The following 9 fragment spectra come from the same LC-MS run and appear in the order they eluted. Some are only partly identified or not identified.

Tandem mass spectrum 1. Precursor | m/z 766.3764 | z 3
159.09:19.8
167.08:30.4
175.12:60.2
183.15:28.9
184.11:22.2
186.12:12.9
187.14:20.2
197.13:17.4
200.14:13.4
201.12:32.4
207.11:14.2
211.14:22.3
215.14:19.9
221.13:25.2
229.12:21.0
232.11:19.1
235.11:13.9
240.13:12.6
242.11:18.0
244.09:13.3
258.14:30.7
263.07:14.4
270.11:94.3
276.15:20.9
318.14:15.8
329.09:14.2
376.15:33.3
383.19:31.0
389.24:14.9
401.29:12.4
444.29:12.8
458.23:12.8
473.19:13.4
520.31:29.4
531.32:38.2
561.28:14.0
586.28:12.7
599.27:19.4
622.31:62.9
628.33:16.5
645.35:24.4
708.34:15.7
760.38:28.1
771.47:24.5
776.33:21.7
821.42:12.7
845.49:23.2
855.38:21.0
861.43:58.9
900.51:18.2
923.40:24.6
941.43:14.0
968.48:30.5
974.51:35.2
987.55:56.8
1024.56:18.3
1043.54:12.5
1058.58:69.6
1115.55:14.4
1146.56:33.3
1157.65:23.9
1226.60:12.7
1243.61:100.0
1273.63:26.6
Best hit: LTQGC(cam)FSFLPD(cam)LTDQQIEK [90%]
Chemical formula: C101H157N25O34S | Mass error: +1.2 ppm | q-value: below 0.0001
Fragment annotation:
y2: 276.15
y3: 389.24
y5: 645.35
y6: 760.38
y7: 861.43
y8: 974.51
y9: 1146.56
y10: 1243.61
y10^2: 622.31
b2: 215.14
y2-H2O: 258.14
y5-NH3: 628.33
y10-NH3: 1226.60
b2-H2O: 197.13
b4-NH3: 383.19
b7-H2O: 776.33
b8-H2O: 923.40
a2: 187.14
int. TDQQ: 473.19

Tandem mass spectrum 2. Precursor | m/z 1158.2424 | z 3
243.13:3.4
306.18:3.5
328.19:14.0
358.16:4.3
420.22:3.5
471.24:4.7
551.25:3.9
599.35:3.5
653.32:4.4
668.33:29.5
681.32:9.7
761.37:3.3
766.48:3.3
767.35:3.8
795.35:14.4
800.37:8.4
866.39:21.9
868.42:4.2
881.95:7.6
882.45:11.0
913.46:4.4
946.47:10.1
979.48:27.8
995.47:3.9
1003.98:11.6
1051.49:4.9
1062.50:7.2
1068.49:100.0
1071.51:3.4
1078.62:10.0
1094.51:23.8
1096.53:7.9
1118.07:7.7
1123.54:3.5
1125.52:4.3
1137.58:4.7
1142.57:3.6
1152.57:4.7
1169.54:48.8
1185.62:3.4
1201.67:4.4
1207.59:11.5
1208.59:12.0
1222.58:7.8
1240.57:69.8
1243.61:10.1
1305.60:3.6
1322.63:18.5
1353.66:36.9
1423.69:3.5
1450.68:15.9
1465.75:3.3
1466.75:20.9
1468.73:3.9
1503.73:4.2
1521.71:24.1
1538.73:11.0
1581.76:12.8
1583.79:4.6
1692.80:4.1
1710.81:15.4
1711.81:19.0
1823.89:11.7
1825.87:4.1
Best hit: (fo)-TVVTDHNAIDLDQAKIEDLLATPSTDTFSSAR [80%]; or T(fo)VVTDHNAIDLDQAKIEDLLATPSTDTFSSAR [5%]; or another sequence or form [15%]
Localization is not certain.
Fragment annotation (top candidate):
y4: 420.22
y6: 668.33
y10: 1068.49
y11: 1169.54
y12: 1240.57
y13: 1353.66
y14: 1466.75
y15: 1581.76
y16: 1710.81
y17: 1823.89
b3: 328.19
b6: 681.32
b7: 795.35
b8: 866.39
b9: 979.48
b10: 1094.51
b11: 1207.59
b12: 1322.63
b13: 1450.68
b14: 1521.71
b14^2: 761.37
b16^2: 881.95
b17^2: 946.47
b18^2: 1003.98
y16-H2O: 1692.80
b12-NH3: 1305.60
b18-NH3^2: 995.47
a6: 653.32
int. IE: 243.13
int. IEDL: 471.24
b16^2+i: 882.45
b11+i: 1208.59
y16+i: 1711.81

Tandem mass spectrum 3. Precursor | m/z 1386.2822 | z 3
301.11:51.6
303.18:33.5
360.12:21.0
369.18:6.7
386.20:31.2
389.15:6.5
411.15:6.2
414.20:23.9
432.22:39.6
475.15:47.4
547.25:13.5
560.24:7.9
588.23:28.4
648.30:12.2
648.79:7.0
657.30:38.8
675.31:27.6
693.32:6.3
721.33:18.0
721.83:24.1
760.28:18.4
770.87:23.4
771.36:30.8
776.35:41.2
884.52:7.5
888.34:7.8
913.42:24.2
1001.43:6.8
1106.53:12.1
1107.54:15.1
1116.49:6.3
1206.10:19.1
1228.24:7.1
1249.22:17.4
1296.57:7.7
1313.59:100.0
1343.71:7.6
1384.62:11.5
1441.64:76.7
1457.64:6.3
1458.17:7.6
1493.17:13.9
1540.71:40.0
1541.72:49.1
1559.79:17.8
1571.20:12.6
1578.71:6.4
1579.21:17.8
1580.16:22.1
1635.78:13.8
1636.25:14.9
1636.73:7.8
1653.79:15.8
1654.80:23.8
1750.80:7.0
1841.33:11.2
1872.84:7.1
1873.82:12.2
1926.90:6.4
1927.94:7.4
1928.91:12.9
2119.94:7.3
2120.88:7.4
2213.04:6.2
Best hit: AGGDLPM(ox)DDIGDATNEEVEGLDC(cam)LIVGAPTW(ox)HTGADEQR [30%]; or AGGDLPM(ox)DDIGDATNEEVEGLDC(cam)LIVGAP(ox)TWHTGADEQR [5%]; or another sequence or form [65%]
Localization is not certain.
Fragment annotation (top candidate):
y2: 303.18
y3: 432.22
y4: 547.25
y6: 675.31
y7: 776.35
y8: 913.42
y11: 1313.59
y11^2: 657.30
y12: 1384.62
y13: 1441.64
y13^2: 721.33
y14: 1540.71
y14^2: 770.87
y15: 1653.79
y17: 1926.90
y20^2: 1106.53
y29^2: 1578.71
b4: 301.11
b5: 414.20
b9: 888.34
b10: 1001.43
y11-NH3: 1296.57
y11-H2O^2: 648.30
y11-NH3^2: 648.79
y15-H2O: 1635.78
a5: 386.20
int. PM(ox)D: 360.12
int. LDC(cam): 389.15
int. PM(ox)DD: 475.15
int. PM(ox)DDI: 588.23
y13^2+i: 721.83
y14^2+i: 771.36
y14+i: 1541.72
y29^2+i: 1579.21
y15+i: 1654.80

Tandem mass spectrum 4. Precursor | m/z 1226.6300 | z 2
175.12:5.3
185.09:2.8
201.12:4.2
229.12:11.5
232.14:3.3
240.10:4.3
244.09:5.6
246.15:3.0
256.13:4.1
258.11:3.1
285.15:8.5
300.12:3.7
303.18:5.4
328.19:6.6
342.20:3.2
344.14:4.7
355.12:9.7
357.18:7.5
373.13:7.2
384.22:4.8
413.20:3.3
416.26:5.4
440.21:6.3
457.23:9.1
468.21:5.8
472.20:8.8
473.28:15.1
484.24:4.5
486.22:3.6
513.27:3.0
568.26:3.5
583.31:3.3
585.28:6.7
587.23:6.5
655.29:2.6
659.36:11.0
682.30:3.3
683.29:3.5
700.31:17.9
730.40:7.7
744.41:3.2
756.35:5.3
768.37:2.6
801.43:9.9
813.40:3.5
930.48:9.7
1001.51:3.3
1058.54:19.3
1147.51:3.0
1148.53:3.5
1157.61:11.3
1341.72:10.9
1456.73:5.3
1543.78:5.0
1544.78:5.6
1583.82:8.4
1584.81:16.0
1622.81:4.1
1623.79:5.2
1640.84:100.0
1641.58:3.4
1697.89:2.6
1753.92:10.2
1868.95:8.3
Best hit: no peptide assigned

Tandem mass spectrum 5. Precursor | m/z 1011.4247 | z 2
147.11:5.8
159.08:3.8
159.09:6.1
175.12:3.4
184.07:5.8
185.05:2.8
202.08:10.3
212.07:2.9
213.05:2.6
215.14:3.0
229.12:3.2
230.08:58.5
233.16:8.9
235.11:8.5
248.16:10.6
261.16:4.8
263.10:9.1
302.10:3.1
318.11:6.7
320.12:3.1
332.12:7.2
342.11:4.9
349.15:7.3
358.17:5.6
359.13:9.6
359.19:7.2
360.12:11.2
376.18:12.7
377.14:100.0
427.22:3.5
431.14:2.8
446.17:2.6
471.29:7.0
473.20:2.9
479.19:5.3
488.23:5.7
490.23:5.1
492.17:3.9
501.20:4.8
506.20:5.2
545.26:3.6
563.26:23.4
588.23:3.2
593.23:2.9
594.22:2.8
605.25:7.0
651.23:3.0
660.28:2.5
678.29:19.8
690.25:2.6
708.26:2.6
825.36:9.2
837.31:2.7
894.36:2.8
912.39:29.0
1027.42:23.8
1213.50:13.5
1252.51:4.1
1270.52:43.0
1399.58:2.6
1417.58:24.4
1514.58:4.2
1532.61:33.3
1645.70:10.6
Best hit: NDFIDFGWDSFDE(cam)ETK [65%]; or NDFIDFGWDSFDEE(cam)TK [5%]; or another sequence or form [30%]
Localization is not certain.
Fragment annotation (top candidate):
y1: 147.11
y2: 248.16
y4: 563.26
y5: 678.29
y6: 825.36
y7: 912.39
y8: 1027.42
y9: 1213.50
y10: 1270.52
y11: 1417.58
y12: 1532.61
y13: 1645.70
b2: 230.08
b3: 377.14
b4: 490.23
b5: 605.25
y3-H2O: 359.19
y4-H2O: 545.26
y5-H2O: 660.28
y10-H2O: 1252.51
y11-H2O: 1399.58
b2-H2O: 212.07
b2-NH3: 213.05
b3-H2O: 359.13
b3-NH3: 360.12
b4-NH3: 473.20
b5-NH3: 588.23
a2: 202.08
a3: 349.15
int. ID: 229.12
int. FI-CO: 233.16
int. SF: 235.11
int. FI: 261.16
int. DF: 263.10
int. DE(cam): 302.10
int. DFG: 320.12
int. DFI: 376.18
int. DE(cam)E: 431.14
int. GWDS: 446.17
W immonium: 159.09

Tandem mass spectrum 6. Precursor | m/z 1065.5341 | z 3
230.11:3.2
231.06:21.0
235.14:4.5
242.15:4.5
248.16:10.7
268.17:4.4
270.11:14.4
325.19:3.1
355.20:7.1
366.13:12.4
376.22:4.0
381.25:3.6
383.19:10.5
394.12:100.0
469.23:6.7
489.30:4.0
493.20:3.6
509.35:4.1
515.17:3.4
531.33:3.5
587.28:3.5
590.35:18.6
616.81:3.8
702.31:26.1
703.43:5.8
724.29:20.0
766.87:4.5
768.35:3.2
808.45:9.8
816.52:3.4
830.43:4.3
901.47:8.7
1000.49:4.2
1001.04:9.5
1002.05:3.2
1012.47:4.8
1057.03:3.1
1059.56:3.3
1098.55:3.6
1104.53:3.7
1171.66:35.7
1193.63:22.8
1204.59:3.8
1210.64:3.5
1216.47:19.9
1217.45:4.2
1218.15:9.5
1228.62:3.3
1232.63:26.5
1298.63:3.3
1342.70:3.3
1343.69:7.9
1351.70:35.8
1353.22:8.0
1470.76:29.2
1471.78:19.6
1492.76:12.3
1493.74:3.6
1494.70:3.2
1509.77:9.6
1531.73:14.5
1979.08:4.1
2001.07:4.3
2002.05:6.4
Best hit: DDYVPGDLGFDPLGLKPSDPEELITLQTK, carrying a sodium ion in place of a proton (+21.982 Da) at an undetermined site [40%]; or another sequence or form [60%]
Fragment annotation:
y2: 248.16
y3: 376.22
y4: 489.30
y5: 590.35
y6: 703.43
y7: 816.52
y10: 1171.66
y13: 1470.76
y18: 1979.08
y25^2: 1351.70
b2: 231.06
b3: 394.12
b4: 493.20
b11: 1216.47
b19^2: 1012.47
y25-H2O^2: 1342.70
a3: 366.13
int. QT: 230.11
int. LQ: 242.15
int. PLG: 268.17
int. PLGL: 381.25
int. DPLG: 383.19
int. PEEL: 469.23
int. PLGLK: 509.35

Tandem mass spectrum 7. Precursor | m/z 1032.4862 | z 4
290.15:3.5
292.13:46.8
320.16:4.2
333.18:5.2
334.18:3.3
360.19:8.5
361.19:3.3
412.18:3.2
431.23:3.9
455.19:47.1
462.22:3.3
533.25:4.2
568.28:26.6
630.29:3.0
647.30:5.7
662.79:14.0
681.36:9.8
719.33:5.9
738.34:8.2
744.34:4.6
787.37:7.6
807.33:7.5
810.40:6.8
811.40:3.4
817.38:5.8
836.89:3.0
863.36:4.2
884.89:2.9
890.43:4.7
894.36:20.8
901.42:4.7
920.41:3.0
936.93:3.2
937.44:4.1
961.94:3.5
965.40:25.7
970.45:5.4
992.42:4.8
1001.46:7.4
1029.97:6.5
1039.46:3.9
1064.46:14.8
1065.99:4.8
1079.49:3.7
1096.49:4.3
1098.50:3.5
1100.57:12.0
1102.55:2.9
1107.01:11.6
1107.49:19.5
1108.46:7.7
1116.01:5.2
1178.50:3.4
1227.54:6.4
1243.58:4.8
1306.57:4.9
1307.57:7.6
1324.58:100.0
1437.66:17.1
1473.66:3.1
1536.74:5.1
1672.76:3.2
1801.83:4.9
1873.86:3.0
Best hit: (cam)-YAYIIENDGFTEKAEAEGATFAAAVLPYVASC(cam)NAEDAK [75%]; or another sequence or form [25%]
Fragment annotation:
y3: 333.18
y4: 462.22
y5: 533.25
y6: 647.30
y7: 807.33
y8: 894.36
y9: 965.40
y10: 1064.46
y11: 1227.54
y12: 1324.58
y12^2: 662.79
y13: 1437.66
y13^2: 719.33
y14: 1536.74
b2: 292.13
b3: 455.19
b4: 568.28
b5: 681.36
b6: 810.40
b8: 1039.46
b9: 1096.49
b10: 1243.58
b12: 1473.66
b14: 1672.76
b14^2: 836.89
b15: 1801.83
b15^2: 901.42
b16^2: 936.93
b17^2: 1001.46
b18^2: 1029.97
b20^2: 1116.01
y12-H2O: 1306.57
b20-H2O^2: 1107.01
b20-NH3^2: 1107.49
int. FAA: 290.15
int. ATF: 320.16
int. YVA: 334.18
int. PYV: 360.19
int. PYVA: 431.23
b16^2+i: 937.44
y12-H2O+i: 1307.57

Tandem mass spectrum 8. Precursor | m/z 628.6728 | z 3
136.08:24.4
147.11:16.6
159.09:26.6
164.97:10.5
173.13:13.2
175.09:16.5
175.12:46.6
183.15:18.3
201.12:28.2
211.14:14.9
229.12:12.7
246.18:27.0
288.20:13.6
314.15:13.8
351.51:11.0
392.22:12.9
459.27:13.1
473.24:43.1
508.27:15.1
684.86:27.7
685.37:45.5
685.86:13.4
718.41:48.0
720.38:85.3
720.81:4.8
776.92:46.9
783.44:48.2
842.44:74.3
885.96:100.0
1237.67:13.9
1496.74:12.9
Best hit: ISMLAVVGYLVQENGIR plus a sodium ion in place of a proton (+21.982 Da), site not determined [90%]
Fragment annotation:
y1: 175.12
y2: 288.20
y4: 459.27
y12^2: 684.86
y13^2: 720.38
y14^2: 776.92
y15^2: 842.44
y16^2: 885.96
b2: 201.12
b3-H2O: 314.15
a2: 173.13
Y immonium: 136.08
y12^2+i: 685.37

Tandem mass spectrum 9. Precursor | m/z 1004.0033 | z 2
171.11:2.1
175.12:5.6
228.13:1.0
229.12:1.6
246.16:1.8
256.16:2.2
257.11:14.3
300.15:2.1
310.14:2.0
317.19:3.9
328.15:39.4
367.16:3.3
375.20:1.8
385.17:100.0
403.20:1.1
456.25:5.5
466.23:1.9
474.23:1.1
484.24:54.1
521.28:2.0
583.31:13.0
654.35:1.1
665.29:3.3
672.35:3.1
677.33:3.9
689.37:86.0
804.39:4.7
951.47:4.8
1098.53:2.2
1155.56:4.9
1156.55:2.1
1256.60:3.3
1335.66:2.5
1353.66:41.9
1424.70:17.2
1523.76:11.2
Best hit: (fo)-DLAGVVAPTGFFDPAGFAAR [90%]
Chemical formula: C93H135N23O27 | Mass error: +1.1 ppm | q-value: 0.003
Fragment annotation:
y1: 175.12
y2: 246.16
y3: 317.19
y5: 521.28
y7: 689.37
y8: 804.39
y9: 951.47
y10: 1098.53
y11: 1155.56
y12: 1256.60
y13: 1353.66
y13^2: 677.33
y14: 1424.70
y15: 1523.76
b2: 257.11
b3: 328.15
b4: 385.17
b5: 484.24
b6: 583.31
b7: 654.35
y7-NH3: 672.35
b3-H2O: 310.14
b4-H2O: 367.16
b5-H2O: 466.23
a2: 229.12
a3: 300.15
a5: 456.25
int. VA: 171.11
int. AGV: 228.13
int. GVV: 256.16
int. PTGF: 403.20
int. PTGFFD: 665.29

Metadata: The sample derives from Phaeodactylum tricornutum. Cells grown in Mf medium, then 3 days iron-deficient ± 1 µM Ga(III)-DFCH; sonication with digitonin, acetone precipitation, trypsin digestion, ZipTip desalting; nanoLC C18 50 cm, 2 h gradient, Q Exactive Plus, HCD Top20 DDA. Sample details: material: cells. Digestion: trypsin. The spectra were recorded on Q Exactive Plus.